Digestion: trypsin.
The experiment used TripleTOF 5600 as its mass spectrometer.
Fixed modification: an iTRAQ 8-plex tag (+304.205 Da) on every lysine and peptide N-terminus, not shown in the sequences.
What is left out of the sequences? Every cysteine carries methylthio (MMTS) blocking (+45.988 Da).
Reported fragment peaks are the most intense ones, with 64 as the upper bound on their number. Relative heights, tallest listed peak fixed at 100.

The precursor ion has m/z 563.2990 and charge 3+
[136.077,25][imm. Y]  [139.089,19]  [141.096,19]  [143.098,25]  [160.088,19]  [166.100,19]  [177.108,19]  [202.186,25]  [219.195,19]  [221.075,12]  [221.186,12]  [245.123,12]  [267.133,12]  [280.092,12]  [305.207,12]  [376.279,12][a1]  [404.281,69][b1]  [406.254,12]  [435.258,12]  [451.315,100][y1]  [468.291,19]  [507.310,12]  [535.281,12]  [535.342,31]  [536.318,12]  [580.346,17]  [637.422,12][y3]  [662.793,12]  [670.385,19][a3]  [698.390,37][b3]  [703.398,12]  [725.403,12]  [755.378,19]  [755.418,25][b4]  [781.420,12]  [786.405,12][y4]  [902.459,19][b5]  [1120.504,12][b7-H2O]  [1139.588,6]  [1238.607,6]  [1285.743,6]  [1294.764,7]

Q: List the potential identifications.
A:
1) VMYGFCSVK	98%

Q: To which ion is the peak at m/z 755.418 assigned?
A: Ion b4 is the peak at m/z 755.418: the first 4 residues (VMYG), charge 1+.

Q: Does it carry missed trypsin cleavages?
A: No missed cleavages.